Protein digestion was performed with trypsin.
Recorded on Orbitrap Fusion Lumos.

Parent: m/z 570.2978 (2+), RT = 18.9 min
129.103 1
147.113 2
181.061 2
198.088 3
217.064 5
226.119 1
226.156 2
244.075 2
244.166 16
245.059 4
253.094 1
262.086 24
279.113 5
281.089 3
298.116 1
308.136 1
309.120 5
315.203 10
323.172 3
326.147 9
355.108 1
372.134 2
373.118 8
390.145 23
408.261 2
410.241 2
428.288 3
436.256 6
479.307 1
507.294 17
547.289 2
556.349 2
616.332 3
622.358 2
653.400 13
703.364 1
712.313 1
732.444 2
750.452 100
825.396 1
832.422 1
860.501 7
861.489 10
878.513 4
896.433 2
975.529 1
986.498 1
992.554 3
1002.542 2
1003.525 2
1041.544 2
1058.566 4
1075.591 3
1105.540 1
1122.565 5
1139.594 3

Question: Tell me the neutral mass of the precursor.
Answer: It comes to 1138.581 Da, via (m/z − 1.00728) × 2.

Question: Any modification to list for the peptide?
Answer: Yes, the following: oxidation on M1.

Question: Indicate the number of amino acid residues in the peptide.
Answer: It contains 10 residues.

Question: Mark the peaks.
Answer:
147.113  y1
244.166  y2
315.203  y3
428.288  y4
556.349  y5
653.400  y6
750.452  y7
878.513  y8
992.554  y9
262.086  b2
390.145  b3
712.313  b6
825.396  b7
896.433  b8
129.103  y1-H2O
226.156  y2-H2O
861.489  y8-NH3
975.529  y9-NH3
198.088  b2-CH4SO
244.075  b2-H2O
245.059  b2-NH3
326.147  b3-CH4SO
372.134  b3-H2O
373.118  b3-NH3
1139.594  p
226.119  internal-QP
323.172  internal-QPP
410.241  internal-PQIA
436.256  internal-PPQI
507.294  internal-PPQIA

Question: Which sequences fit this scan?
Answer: M[+15.9949]NQPPQIAPK
Est. probability: 99%